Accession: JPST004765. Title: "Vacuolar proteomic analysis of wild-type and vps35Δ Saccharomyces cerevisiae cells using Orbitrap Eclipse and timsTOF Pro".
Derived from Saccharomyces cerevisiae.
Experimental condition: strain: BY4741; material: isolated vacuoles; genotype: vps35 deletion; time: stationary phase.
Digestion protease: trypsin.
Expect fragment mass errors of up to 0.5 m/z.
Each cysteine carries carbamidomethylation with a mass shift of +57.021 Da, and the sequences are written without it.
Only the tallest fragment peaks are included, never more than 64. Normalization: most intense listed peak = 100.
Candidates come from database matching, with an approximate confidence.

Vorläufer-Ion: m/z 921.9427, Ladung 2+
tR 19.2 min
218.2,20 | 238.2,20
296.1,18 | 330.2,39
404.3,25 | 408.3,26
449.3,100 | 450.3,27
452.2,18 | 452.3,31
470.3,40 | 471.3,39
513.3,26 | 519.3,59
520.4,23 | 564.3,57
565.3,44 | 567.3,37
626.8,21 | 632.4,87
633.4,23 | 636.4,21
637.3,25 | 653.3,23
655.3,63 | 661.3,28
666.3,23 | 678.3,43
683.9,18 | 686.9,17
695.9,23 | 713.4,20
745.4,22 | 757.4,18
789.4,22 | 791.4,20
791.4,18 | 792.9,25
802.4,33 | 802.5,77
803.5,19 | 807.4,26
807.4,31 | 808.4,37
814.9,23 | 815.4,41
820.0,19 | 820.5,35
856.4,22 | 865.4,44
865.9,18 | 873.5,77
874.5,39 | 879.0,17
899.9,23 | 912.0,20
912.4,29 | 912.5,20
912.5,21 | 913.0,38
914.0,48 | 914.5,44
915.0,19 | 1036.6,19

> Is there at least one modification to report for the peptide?
No reportable modification.

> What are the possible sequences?
ITDFSNEYAGILDGEAK
Reliability: very high, 99%

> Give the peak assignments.
* 218.2 = y2
* 404.3 = y4
* 519.3 = y5
* 632.4 = y6
* 745.4 = y7
* 802.5 = y8
* 873.5 = y9
* 1036.6 = y10
* 683.9 = y13^2
* 757.4 = y14^2
* 814.9 = y15^2
* 865.4 = y16^2
* 330.2 = b3
* 564.3 = b5
* 678.3 = b6
* 807.4 = b7
* 661.3 = b6-NH3
* 789.4 = b7-H2O
* 449.3 = a4
* 856.4 = y9-NH3 or y16-H2O^2
* 913.0 = prec-H2O^2
* 520.4 = y5 M+1
* 633.4 = y6 M+1
* 803.5 = y8 M+1
* 874.5 = y9 M+1